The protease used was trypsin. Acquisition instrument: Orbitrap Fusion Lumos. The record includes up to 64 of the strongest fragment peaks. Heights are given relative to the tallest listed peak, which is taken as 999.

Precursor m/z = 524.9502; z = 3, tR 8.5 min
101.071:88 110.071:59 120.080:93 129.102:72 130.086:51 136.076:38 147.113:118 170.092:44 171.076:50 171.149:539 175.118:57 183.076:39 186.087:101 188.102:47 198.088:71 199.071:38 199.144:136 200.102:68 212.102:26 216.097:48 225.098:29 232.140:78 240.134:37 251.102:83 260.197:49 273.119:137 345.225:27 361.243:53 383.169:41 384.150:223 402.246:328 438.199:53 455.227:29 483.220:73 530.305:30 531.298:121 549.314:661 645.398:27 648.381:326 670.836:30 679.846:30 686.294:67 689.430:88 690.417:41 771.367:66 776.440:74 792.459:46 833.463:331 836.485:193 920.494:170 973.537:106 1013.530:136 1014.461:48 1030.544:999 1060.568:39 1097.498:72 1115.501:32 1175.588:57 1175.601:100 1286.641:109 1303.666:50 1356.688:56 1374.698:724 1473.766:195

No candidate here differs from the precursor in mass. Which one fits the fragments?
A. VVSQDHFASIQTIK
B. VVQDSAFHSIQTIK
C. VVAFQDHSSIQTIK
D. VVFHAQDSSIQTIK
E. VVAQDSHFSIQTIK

Candidate E: VVAQDSHFSIQTIK.

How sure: firm, 99%
Ions assigned: y1 at 147.113; y2 at 260.197; y3 at 361.243; y7 at 836.485; y8 at 973.537; y9 at 1060.568; y10 at 1175.601; y11 at 1303.666; y12 at 1374.698; y13 at 1473.766; b2 at 199.144; y1-H2O at 129.102; y1-NH3 at 130.086; y11-NH3 at 1286.641; y12-H2O at 1356.688; a2 at 171.149; immonium Q at 101.071; immonium H at 110.071; immonium F at 120.080